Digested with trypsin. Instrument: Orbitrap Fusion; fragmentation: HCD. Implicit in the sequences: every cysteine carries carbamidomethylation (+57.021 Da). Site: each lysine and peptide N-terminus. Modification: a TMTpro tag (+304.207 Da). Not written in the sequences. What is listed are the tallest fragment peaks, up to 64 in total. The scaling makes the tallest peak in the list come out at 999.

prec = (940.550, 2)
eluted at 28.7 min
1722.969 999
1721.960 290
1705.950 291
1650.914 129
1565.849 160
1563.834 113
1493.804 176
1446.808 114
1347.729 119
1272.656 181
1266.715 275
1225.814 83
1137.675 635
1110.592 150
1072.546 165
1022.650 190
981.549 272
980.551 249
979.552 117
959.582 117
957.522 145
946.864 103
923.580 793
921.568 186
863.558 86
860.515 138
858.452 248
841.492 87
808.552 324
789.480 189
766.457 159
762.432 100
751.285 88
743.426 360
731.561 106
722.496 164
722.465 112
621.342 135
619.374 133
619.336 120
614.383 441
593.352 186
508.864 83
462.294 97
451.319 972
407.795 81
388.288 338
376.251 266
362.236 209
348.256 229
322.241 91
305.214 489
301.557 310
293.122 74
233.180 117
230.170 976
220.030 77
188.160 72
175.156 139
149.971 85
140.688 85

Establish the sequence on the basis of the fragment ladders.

The 2+ precursor at m/z 940.550 corresponds to a neutral mass of 1879.085 Da.

For the y series, read from the C-terminus and start from water plus a proton (19.018):
y1 451.319: +432.301 = K(+304.21)
y2 614.383: +163.064 = Y
y3 743.426: +129.043 = E
y4 858.452: +115.026 = D
y5 957.522: +99.070 = V
y6 1072.546: +115.024 = D
Last y ion to whole peptide (MH+): 807.55 = tentatively A + K(+304.21), after taking off the terminal +304.21, order unknown

b ions read from the N-terminal end; the starting point is a proton (1.007):
b1 376.251: +375.244 = A with the terminal +304.21
b2 808.552: +432.301 = K(+304.21)
b3 923.580: +115.028 = D
b4 1022.650: +99.070 = V
b5 1137.675: +115.025 = D
b6 1266.715: +129.040 = E
How far from the last b ion to MH+ minus water? 595.37 = tentatively K(+304.21) + Y, order unknown

We match the spectrum to AKDVDEYK, calculated mass 1879.087 Da.

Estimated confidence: very high, 99%
Peak labels: 305.214 (intact tag), 348.256 (a1), 376.251 (b1), 451.319 (y1), 614.383 (y2), 743.426 (y3), 762.432 (internal KDVD), 808.552 (b2), 858.452 (y4), 923.580 (b3), 957.522 (y5), 1022.650 (b4), 1072.546 (y6), 1137.675 (b5), 1266.715 (b6)